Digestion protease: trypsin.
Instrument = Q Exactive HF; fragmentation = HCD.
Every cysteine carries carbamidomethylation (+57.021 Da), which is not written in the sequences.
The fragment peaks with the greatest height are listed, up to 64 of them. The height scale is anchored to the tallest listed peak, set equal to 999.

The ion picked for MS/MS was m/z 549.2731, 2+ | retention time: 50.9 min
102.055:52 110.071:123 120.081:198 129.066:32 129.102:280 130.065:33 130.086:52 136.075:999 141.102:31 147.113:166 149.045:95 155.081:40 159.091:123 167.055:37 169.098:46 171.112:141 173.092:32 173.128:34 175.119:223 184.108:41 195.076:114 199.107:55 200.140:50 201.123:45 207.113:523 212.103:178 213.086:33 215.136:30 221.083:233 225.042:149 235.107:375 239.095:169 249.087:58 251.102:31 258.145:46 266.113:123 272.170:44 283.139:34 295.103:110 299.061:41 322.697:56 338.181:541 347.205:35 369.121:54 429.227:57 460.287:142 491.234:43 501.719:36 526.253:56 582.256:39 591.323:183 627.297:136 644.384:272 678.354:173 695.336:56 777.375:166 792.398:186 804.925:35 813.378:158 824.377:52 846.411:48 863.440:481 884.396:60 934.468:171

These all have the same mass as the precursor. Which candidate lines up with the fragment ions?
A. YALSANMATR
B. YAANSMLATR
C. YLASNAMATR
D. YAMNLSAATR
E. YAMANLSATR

Option B. The counts of b and y ions that match are 5 for A, 9 for B, 3 for C, 5 for D and 5 for E.

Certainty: almost certain
Fragment ions:
m/z 136.075: imm Y
m/z 207.113: a2
m/z 863.440: y8
m/z 235.107: b2
m/z 175.119: y1
m/z 792.398: y7
m/z 591.323: y5
m/z 678.354: y6
m/z 934.468: y9
m/z 460.287: y4
m/z 846.411: y8-NH3
m/z 155.081: int(AT-H2O)
m/z 347.205: y3
m/z 173.092: int(AT)